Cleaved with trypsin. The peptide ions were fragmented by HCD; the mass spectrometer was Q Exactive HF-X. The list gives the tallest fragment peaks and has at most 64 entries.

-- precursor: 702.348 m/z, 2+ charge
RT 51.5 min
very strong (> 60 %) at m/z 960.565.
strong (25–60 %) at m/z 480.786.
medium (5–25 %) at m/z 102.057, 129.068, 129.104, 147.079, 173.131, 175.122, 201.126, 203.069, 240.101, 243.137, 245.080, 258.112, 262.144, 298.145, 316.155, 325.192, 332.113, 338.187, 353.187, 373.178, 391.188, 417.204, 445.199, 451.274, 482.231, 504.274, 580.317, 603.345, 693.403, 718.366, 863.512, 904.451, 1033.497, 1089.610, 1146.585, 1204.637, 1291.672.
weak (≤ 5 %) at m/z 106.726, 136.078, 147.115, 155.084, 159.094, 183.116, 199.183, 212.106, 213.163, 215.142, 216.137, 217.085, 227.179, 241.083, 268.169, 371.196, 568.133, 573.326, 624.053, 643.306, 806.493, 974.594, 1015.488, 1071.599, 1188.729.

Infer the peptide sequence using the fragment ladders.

Precursor m/z 702.348 at 2+ works out to 1402.681 Da neutral mass.

y ions: C-terminus first, starting mass water plus a proton (19.018):
y1 147.115: +128.097 = K
y2 262.144: +115.029 = D
y3 391.188: +129.044 = E
y4 504.274: +113.086 = L/I
y5 603.345: +99.071 = V
y6 718.366: +115.021 = D
y7 904.451: +186.085 = W
y8 1033.497: +129.046 = E
y9 1146.585: +113.088 = L/I
Spacing between the final y ion and MH+: 257.10 = possibly A + W, or E + Q

b series, read from the N-terminus, starting from a proton (1.007):
b2 258.112: +257.105 = possibly A + W, or E + Q
b3 371.196: +113.084 = L/I

The steps fix {257.105}LEWDVLEDK, where a mass stands for residues that they leave open. Mass does not tell L from I, so L stands for either.

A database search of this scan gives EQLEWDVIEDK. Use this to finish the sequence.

EQ accounts for the 257.105 gap (calc. 257.101).
The peptide's calculated mass is 1402.662 Da.

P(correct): 0.99
Fragment matches: 102.06 -> a1, 129.10 -> y1-H2O, 147.12 -> y1, 159.09 -> immonium W, 240.10 -> b2-H2O, 241.08 -> b2-NH3, 258.11 -> b2, 262.14 -> y2, 353.19 -> b3-H2O, 371.20 -> b3, 373.18 -> y3-H2O, 391.19 -> y3, 482.23 -> b4-H2O, 504.27 -> y4, 603.35 -> y5, 718.37 -> y6, 904.45 -> y7, 1015.49 -> y8-H2O, 1033.50 -> y8, 1146.59 -> y9
Further peaks fit a co-eluting peptide: LSDEPGIIEIYR (2+, m/z 702.88): 175.12 -> y1, 201.13 -> b2, 316.16 -> b3, 338.19 -> y2, 445.20 -> b4, 451.27 -> y3, 580.32 -> y4, 693.40 -> y5, 806.49 -> y6, 863.51 -> y7, 960.57 -> y8, 1089.61 -> y9, 1204.64 -> y10, 1291.67 -> y11